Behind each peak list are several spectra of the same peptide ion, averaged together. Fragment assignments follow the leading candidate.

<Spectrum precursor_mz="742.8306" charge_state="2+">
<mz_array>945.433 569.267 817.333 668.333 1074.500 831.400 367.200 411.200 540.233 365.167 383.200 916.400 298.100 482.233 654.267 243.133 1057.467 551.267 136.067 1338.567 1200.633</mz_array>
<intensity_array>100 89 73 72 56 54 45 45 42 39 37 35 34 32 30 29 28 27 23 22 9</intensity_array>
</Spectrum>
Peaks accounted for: 243.133 = EL internal; 298.100 = b3; 367.200 = y3; 383.200 = a4; 411.200 = b4; 482.233 = y4; 540.233 = b5; 551.267 = y5-18; 569.267 = y5; 654.267 = b6; 668.333 = y6; 817.333 = b7; 831.400 = y7; 916.400 = b8; 945.433 = y8; 1057.467 = y9-17; 1074.500 = y9; 1338.567 = b12
Ranked matches:
1) Q[Gln->pyro-Glu]GELENYVSDGYK [near certain, 99%]
Mods: cyclisation to pyroglutamate on Q1
Molecular formula: C65H93N15O25
Backbone bonds with an ion: 9 of 12
Source protein: BAR/IMD domain-containing adapter protein 2 (Baiap2, Q6GMN2)
Organism: Rattus norvegicus
Residues whose order the peaks leave open: Q1-E3, G11-Y12

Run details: The sample was sourced from Rattus norvegicus. Fragmentation by CID.